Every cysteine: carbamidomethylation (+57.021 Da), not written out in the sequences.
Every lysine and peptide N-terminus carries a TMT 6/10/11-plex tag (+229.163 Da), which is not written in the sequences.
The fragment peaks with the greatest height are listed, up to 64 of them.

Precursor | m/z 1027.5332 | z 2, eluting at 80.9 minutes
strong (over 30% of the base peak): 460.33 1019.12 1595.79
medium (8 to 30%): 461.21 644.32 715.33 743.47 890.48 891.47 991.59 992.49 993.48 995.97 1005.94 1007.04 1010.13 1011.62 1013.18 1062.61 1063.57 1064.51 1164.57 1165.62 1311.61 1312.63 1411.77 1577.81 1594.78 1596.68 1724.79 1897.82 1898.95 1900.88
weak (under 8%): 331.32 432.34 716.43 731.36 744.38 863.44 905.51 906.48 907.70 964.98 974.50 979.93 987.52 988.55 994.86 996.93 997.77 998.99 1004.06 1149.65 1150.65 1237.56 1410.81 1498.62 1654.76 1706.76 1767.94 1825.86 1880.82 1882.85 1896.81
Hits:
- TEPSVFTASSSNSELIR, probability 0.99
Modifications: only the fixed ones
Molecular formula: C85[13C]4H145N22[15N]O32
Monoisotopic mass: 2053.0531 Da
Error: -0.6 ppm
Share of listed intensity explained: 38%
Bond coverage: 9 of 16
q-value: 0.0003
Species: Homo sapiens
Order not shown by the fragments: P3-S4, N12-R17
Peak annotations:
- b2, 460.33
- y15, 1594.78
- y10, 1063.57
- y9, 992.49
- b5, 743.47
- y10 M+1, 1064.51
- y9 M+1, 993.48
- y12, 1311.61
- b2 M+1, 461.21
- y11, 1164.57
- b6, 890.48
- b4, 644.32
- b8, 1062.61
- a5, 715.33
- b7, 991.59
- y15-NH3, 1577.81
- b5 M+1, 744.38
- y6, 731.36
- b1, 331.32
- a2, 432.34
- y16-NH3, 1706.76
- b9, 1149.65
- y13, 1410.81
- y8, 905.51

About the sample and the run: Origin (species): Homo sapiens. Sample details: fraction: 18. The proteins had been digested by trypsin. Instrument: Orbitrap Fusion Lumos (fragmentation by CID). Fragment m/z values are accurate only to about 0.5.